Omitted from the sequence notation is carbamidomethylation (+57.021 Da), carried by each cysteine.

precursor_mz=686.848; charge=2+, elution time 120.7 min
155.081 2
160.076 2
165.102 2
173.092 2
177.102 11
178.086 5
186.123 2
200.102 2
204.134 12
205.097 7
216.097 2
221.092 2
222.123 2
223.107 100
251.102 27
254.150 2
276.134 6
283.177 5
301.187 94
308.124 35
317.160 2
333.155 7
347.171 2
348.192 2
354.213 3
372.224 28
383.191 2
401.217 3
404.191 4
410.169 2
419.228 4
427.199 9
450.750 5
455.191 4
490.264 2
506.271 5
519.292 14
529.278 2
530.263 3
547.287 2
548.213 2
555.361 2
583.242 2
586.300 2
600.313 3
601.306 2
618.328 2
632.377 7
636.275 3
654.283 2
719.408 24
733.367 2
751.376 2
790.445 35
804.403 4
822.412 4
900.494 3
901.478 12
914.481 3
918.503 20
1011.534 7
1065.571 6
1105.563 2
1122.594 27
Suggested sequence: SYGFQASLFAPGK - 99%
Chemical formula: C65H93N15O18
Share of listed intensity explained: 87%
From protein: Porin (aq_1862, O67714)
Protein positions: 82-94
Organism: Aquifex aeolicus
Cleavage: one end was not made by the enzyme
Fragment matches:
y2	204.134
y3	301.187
y4	372.224
y5	519.292
y6	632.377
y7	719.408
y8	790.445
y9	918.503
y10	1065.571
y11	1122.594
b2	251.102
b3	308.124
b4	455.191
b6	654.283
y2-H2O	186.123
y3-H2O	283.177
y4-H2O	354.213
y9-H2O	900.494
y9-NH3	901.478
y9-H2O^2+	450.750
y11-NH3	1105.563
b6-H2O	636.275
a2	223.107
a4	427.199
int PG	155.081
int GF-CO	177.102
int QA	200.102
int GF	205.097
int YG	221.092
int FQ	276.134
int GFQ	333.155
int FQA	347.171
int SLF	348.192
int GFQA	404.191
int ASLF	419.228

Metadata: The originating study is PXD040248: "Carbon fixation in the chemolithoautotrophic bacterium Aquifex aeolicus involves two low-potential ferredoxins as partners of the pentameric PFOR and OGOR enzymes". Organism(s): Aquifex aeolicus. Sample conditions: strain: VF5; material: cells; medium: SME mineral medium with thiosulfate under H2/CO2; time: late exponential phase; extract: total protein extract (5% SDS), S-Trap digestion. Proteins were cut into peptides with trypsin. Instrument used: Q Exactive. Fragmentation used: HCD.